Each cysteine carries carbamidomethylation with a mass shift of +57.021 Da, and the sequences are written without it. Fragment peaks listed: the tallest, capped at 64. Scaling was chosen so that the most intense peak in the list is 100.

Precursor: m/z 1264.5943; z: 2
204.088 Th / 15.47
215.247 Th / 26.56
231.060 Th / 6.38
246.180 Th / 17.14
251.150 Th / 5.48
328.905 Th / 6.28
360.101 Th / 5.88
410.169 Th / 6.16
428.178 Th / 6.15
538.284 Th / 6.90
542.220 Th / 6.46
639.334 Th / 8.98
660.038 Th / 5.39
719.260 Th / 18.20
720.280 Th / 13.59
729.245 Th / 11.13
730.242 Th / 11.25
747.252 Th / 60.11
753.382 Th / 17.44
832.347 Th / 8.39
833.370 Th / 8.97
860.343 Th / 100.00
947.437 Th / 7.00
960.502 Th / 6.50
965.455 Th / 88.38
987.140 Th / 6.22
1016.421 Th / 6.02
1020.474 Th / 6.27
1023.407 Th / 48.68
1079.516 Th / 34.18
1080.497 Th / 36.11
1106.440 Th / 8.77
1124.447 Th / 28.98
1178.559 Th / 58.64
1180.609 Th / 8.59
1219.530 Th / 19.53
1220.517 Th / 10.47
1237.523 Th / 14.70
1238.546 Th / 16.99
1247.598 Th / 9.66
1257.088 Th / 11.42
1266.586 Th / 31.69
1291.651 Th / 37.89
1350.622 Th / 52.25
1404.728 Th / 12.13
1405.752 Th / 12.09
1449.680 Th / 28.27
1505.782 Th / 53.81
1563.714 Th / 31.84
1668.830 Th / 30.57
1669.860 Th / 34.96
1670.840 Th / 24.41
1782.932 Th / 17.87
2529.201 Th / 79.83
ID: DDEYSHLYTLIVNPDNTYEVK
How sure: confident, 99%
Lower-ranked matches: none in contention
Modifications: none
Chemical formula: C113H166N26O40
Calculated monoisotopic mass: 2527.1755 Da
Intensity explained: 67%
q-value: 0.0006
Source protein: Calreticulin (calr, F1Q8W8)
Residues: 166-186
Observed mass: 2527.174 Da
What each peak is:
m/z 860.34: b7
m/z 965.46: y8
m/z 747.25: b6
m/z 1178.56: y10
m/z 1505.78: y13
m/z 1350.62: b11
m/z 1023.41: b8
m/z 1291.65: y11
m/z 1079.52: y9
m/z 1563.71: b13
m/z 1668.83: y14
m/z 1124.45: b9
m/z 1449.68: b12
m/z 1219.53: b10-H2O
m/z 719.26: a6
m/z 753.38: y6
m/z 246.18: y2
m/z 1237.52: b10
m/z 720.28: int PDNTYE
m/z 1404.73: y12
m/z 729.25: b6-H2O
m/z 639.33: y5
m/z 1106.44: b9-H2O
m/z 832.35: a7
m/z 947.44: y8-H2O
m/z 538.28: y4
m/z 231.06: b2
m/z 428.18: int PDNT
m/z 360.10: b3
m/z 251.15: int HL

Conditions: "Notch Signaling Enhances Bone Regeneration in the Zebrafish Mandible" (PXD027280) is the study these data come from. The sample was prepared from Danio rerio. The proteins were cleaved with trypsin. The experiment used Q Exactive HF as its mass spectrometer. Fragment peaks have been charge-reduced to 1+ wherever their charge could be determined.